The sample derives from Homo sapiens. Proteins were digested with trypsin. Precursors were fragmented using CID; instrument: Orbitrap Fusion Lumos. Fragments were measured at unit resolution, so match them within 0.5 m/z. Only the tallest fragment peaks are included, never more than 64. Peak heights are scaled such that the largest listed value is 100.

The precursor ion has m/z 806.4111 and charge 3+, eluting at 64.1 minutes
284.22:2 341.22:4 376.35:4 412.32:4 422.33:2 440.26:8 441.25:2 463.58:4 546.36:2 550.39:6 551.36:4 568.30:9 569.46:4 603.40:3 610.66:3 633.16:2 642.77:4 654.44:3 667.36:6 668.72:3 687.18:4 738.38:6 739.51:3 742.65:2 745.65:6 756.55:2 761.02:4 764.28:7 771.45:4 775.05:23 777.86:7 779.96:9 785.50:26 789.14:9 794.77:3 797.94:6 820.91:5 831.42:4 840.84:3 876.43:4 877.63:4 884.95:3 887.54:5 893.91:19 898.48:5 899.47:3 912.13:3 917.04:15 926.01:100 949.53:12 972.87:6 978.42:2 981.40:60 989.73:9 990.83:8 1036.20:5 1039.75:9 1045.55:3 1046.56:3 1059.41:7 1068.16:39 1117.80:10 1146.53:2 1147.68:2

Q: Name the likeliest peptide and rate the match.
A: SPVGVQPILNEHTFC(cam)AGM(ox)SK(tmt) (prob. 0.99)

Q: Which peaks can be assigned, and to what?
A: b6 (568.30); y15²⁺ (989.73); b5 (440.26); y4 (667.36); b6-H2O (550.39); y5 (738.38); y6 (898.48); b6 iso1 (569.46); b4 (341.22); y1 (376.35); y7 (1045.55); y5 iso1 (739.51); y6 iso1 (899.47); b5 iso1 (441.25); b5-H2O (422.33); y8 (1146.53); b3 (284.22)

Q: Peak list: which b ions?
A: b3, b4, b5 and b6.

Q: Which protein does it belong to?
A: Haptoglobin (HP, P00738), residues 326 to 345.

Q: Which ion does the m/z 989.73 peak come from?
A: That peak, m/z 989.73, is y15²⁺: the last 15 residues (QPILNEHTFCAGMSK), charge 2+.

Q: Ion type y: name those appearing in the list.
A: y1, y4, y5, y6, y7, y8 and y15.